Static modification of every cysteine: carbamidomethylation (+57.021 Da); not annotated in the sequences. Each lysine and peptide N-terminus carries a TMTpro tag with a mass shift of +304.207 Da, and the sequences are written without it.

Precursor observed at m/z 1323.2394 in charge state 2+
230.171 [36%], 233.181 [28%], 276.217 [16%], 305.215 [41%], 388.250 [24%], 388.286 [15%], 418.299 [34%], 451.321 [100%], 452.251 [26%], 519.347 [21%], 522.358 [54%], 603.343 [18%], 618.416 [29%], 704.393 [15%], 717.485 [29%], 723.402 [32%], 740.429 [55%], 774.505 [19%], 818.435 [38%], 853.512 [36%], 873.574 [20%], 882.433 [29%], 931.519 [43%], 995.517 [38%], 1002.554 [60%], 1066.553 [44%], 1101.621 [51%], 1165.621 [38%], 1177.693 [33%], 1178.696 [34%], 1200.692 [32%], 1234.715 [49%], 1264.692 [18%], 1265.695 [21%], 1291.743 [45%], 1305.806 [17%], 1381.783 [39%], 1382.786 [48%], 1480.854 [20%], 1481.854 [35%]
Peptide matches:
1. M[+15.9949]TNTNLAVVFGPNLLW[+31.9898]AK (prob. 0.90)
Modified residues: oxidation on M1 and dioxidation on W16
Elemental formula: C108[13C]14H195N25[15N]4O33S
Calculated monoisotopic mass: 2644.4544 Da
Mass error: +3.7 ppm
Share of listed intensity explained: 76%
Backbone bonds with an ion: 12 of 17
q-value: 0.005
Organism: Homo sapiens
Measured neutral mass: 2644.464 Da
Fragment matches: 305.215: whole tag; 451.321: y(1); 452.251: b(1); 522.358: y(2); 603.343: b(3)-CH4SO; 704.393: b(4)-CH4SO; 723.402: y(3)-NH3; 740.429: y(3); 818.435: b(5)-CH4SO; 853.512: y(4); 882.433: b(5); 931.519: b(6)-CH4SO; 995.517: b(6); 1002.554: b(7)-CH4SO; 1066.553: b(7); 1101.621: b(8)-CH4SO; 1165.621: b(8); 1177.693: y(7); 1178.696: y(7) iso1; 1200.692: b(9)-CH4SO; 1234.715: y(8); 1264.692: b(9); 1265.695: b(9) iso1; 1381.783: y(9); 1382.786: y(9) iso1; 1480.854: y(10); 1481.854: y(10) iso1

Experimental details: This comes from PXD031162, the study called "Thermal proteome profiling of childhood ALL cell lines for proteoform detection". organism=Homo sapiens. Conditions of this sample: material: cells; health: childhood B cell precursor acute lymphoblastic leukemia; extract: soluble protein after heat treatment; fraction: 56. The peptides result from digestion with trypsin. The fragmentation method was HCD, and the measurements were made on Q Exactive HF.